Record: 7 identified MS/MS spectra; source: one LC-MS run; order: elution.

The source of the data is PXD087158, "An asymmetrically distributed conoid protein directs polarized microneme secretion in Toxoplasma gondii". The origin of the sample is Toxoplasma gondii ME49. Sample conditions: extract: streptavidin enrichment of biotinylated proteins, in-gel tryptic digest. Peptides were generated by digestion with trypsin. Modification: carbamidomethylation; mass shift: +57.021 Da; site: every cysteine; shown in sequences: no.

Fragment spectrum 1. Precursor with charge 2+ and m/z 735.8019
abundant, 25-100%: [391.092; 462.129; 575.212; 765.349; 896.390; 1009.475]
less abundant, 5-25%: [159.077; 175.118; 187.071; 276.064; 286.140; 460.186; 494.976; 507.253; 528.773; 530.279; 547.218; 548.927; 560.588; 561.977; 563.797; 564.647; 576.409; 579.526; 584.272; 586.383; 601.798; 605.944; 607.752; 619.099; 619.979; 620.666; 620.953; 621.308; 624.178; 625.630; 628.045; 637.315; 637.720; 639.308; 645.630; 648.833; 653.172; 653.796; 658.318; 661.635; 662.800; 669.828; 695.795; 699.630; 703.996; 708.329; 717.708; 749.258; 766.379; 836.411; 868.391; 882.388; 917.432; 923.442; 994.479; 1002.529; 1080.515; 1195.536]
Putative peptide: DCDALMGSNSSSAR
P(correct): 0.99
Precursor error: +1.2 ppm
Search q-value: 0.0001
Explained peaks: 175.12: y1; 507.25: y5; 708.33: y7; 765.35: y8; 896.39: y9; 1009.48: y10; 1080.52: y11; 1195.54: y12; 276.06: b2; 391.09: b3; 462.13: b4; 575.21: b5; 547.22: a5; 159.08: internal SA; 187.07: internal DA; 460.19: internal CDAL

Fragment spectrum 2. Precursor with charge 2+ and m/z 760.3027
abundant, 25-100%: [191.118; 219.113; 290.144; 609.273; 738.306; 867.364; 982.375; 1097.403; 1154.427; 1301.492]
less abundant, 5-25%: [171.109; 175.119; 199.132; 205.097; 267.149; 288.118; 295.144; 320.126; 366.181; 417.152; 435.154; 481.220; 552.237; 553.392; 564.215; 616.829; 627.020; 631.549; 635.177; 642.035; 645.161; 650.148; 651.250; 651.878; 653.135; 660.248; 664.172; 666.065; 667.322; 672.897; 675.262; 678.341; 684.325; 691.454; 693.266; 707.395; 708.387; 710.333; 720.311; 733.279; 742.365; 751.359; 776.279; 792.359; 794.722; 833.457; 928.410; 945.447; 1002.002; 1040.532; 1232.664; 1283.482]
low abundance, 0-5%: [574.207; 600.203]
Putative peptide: AFFGDDEEGFDDR
P(correct): 0.99
Precursor error: +0.6 ppm
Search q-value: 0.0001
Explained peaks: 175.12: y1; 290.14: y2; 552.24: y4; 738.31: y6; 982.38: y8; 1097.40: y9; 1154.43: y10; 1301.49: y11; 651.25: y11²⁺; 219.11: b2; 366.18: b3; 1283.48: y11-H2O; 191.12: a2; 205.10: internal FG; 267.15: internal FF-CO; 295.14: internal FF; 320.13: internal FGD; 435.15: internal FGDD

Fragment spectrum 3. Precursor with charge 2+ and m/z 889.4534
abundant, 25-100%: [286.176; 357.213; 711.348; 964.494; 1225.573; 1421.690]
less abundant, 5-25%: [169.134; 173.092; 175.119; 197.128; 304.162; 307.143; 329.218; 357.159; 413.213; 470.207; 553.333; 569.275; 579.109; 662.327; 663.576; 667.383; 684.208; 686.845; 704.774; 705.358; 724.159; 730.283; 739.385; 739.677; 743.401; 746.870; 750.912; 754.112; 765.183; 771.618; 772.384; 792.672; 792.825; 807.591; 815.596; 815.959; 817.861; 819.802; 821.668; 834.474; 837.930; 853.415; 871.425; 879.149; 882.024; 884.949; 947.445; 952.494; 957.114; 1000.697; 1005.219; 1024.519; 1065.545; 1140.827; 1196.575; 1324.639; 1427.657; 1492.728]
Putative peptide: TALAPVCTPQGLVYCK
P(correct): 0.99
Precursor error: +1.1 ppm
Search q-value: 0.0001
Explained peaks: 307.14: y2; 470.21: y3; 569.28: y4; 739.39: y6; 964.49: y8; 1065.55: y9; 1225.57: y10; 1324.64: y11; 1421.69: y12; 711.35: y12²⁺; 1492.73: y13; 746.87: y13²⁺; 173.09: b2; 286.18: b3; 357.21: b4; 553.33: b6; 329.22: a4; 169.13: internal PV-CO; 197.13: internal PV; 357.16: internal PVC

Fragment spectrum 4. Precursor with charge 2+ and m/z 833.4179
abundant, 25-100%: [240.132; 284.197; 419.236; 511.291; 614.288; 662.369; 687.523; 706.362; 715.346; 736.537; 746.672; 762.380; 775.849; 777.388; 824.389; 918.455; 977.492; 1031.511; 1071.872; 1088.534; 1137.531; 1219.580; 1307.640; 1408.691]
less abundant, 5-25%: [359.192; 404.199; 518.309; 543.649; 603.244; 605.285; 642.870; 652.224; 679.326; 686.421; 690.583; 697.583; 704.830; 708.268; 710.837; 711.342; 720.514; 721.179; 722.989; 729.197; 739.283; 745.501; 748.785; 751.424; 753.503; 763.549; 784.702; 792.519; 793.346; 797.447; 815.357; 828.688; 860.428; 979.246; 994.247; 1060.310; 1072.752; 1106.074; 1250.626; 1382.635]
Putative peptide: GTVTGLCSIDGSVPFR
P(correct): 0.99
Precursor error: +1.2 ppm
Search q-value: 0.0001
Explained peaks: 419.24: y3; 518.31: y4; 662.37: y6; 777.39: y7; 977.49: y9; 1137.53: y10; 1250.63: y11; 1307.64: y12; 1408.69: y13; 359.19: b4; 240.13: b3-H2O; 511.29: b6-H2O

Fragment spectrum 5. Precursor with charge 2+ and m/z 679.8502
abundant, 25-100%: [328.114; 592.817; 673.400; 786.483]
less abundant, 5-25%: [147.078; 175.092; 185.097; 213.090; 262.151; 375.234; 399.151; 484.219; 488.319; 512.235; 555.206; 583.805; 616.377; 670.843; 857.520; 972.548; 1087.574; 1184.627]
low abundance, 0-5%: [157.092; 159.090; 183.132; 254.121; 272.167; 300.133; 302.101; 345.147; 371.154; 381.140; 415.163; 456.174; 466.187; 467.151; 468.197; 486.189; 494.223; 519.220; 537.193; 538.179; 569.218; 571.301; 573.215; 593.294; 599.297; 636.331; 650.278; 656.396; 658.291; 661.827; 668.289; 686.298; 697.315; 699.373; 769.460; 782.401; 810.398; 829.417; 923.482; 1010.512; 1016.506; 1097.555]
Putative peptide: SSPDDALGQLLSR
P(correct): 0.99
Precursor error: +1.5 ppm
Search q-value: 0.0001
Explained peaks: 262.15: y2; 375.23: y3; 488.32: y4; 616.38: y5; 673.40: y6; 786.48: y7; 857.52: y8; 972.55: y9; 1087.57: y10; 1184.63: y11; 592.82: y11²⁺; 636.33: y12²⁺; 573.22: b6; 686.30: b7; 1097.56: b11; 769.46: y7-NH3; 555.21: b6-H2O; 668.29: b7-H2O; 147.08: a2; 670.84: precursor-H2O²⁺; 302.10: internal DDA; 328.11: internal PDD; 399.15: internal PDDA; 512.24: internal PDDAL

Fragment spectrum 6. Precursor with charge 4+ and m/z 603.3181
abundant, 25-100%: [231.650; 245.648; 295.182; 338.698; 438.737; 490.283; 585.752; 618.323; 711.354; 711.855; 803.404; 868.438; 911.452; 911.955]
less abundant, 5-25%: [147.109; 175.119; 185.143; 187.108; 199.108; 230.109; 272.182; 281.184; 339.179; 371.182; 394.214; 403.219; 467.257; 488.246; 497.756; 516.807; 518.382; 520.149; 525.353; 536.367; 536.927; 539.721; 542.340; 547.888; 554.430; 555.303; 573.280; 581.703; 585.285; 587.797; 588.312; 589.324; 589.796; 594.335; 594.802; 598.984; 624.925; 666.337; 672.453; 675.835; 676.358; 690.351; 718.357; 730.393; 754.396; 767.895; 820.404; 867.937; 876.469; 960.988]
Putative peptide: RVPHVSEALADFIGLDEETRR
P(correct): 0.99
Precursor error: +1.3 ppm
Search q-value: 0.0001
Explained peaks: 175.12: y1; 690.35: y5; 488.25: y8²⁺; 618.32: y10²⁺; 675.84: y11²⁺; 711.35: y12²⁺; 767.90: y13²⁺; 867.94: y15²⁺; 911.45: y16²⁺; 960.99: y17²⁺; 490.28: b4; 245.65: b4²⁺; 295.18: b5²⁺; 338.70: b6²⁺; 403.22: b7²⁺; 876.47: b8; 438.74: b8²⁺; 588.31: b11²⁺; 394.21: b7-H2O²⁺; 187.11: internal VS; 711.86: y12²⁺ M+1; 868.44: y15²⁺ M+1; 911.96: y16²⁺ M+1

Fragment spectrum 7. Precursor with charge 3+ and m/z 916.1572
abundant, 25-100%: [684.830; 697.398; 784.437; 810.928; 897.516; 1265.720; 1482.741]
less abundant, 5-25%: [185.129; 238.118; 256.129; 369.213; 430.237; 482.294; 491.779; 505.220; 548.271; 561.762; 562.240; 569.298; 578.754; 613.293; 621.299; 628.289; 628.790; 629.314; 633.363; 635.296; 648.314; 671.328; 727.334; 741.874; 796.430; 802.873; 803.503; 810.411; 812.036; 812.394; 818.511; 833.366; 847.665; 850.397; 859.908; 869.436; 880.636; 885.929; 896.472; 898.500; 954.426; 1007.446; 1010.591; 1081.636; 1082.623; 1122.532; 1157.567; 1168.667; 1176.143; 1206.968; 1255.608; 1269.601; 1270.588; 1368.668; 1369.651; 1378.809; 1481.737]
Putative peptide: ICGVLCHNPAFVLPSALISPAVSAPR
P(correct): 0.90
Precursor error: +1.4 ppm
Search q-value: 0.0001
Explained peaks: 430.24: y4; 697.40: y7; 784.44: y8; 897.52: y9; 1010.59: y10; 1081.64: y11; 1168.67: y12; 1265.72: y13; 633.36: y13²⁺; 1378.81: y14; 954.43: b8; 561.76: b10²⁺; 635.30: b11²⁺; 684.83: b12²⁺; 1481.74: b13; 185.13: internal AL; 238.12: internal PSA-H2O; 256.13: internal PSA; 369.21: internal LPSA; 482.29: internal PSALI; 1482.74: b13 M+1